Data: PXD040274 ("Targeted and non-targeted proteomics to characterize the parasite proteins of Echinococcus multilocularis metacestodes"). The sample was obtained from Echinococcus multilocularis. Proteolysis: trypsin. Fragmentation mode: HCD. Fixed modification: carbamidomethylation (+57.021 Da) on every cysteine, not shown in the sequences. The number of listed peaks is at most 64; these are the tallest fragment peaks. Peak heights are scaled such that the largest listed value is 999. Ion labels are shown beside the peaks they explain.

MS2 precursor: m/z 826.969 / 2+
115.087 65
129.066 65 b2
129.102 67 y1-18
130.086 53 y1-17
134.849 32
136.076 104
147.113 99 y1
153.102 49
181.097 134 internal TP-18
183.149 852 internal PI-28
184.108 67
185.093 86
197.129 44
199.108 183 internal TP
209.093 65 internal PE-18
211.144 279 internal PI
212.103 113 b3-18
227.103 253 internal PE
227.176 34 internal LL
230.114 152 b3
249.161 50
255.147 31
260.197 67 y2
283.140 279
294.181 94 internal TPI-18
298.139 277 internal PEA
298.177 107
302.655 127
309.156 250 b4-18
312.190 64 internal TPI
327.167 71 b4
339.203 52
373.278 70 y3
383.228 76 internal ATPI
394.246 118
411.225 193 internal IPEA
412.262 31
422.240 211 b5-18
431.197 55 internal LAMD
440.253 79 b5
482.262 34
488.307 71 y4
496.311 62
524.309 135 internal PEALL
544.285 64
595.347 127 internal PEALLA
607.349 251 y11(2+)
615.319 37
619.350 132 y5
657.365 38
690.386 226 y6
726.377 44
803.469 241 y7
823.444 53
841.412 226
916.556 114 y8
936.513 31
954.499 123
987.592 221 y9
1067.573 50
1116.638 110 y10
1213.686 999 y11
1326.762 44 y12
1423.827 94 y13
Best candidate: GATPIPEALLAMDLLK
Confidence: 0.99
Close rivals: none close
Molecular formula: C75H129N17O22S; Intensity explained: 77%; Protein match: Cat eye syndrome critical region protein 5 (EmuJ_000771600, A0A068YD55); Position in protein: 62-77; Order not shown by the fragments: G1-A2